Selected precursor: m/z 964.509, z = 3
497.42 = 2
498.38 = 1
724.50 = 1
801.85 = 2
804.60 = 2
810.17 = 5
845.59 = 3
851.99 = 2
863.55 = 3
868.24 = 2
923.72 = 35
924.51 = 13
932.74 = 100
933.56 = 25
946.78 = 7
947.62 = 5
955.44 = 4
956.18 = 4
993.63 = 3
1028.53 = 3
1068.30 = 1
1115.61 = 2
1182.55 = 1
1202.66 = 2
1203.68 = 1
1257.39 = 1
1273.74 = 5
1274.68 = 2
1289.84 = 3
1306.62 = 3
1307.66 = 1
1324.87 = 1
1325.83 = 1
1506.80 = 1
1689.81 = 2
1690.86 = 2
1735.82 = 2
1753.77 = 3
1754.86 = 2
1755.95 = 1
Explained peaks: 1028.53 y(10) | 1273.74 y(13) +ASS | 1306.62 b(11) | 810.17 b(14)²⁺ +AQI | 1689.81 b(15) +A | 845.59 b(15)²⁺ | 932.74 b(17)²⁺ +SS | 863.55 b(7)-NH3 | 923.72 b(17)-H2O²⁺ | 1274.68 y(13) M+1 | 1307.66 b(11) M+1 | 1690.86 b(15) M+1
Sequences that fit:
1. KNHE(+14.02)EEVKGLQAQIASSGLTVEVDAPK, probability 10%
2. KNHEE(+14.02)EVKGLQAQIASSGLTVEVDAPK, probability 10%
3. KNHEEE(+14.02)VKGLQAQIASSGLTVEVDAPK, probability 10%
4. none of these, probability 70%
Precursor neutral mass: 2890.505 Da

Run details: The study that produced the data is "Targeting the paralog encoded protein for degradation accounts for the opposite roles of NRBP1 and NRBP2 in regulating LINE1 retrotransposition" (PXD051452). The sample was sourced from Homo sapiens. Sample details: strain: MCF-7; material: cells; extract: immunoprecipitate, in-gel trypsin digest. The proteins underwent trypsin digestion. Expect fragment mass errors of up to 0.5 m/z.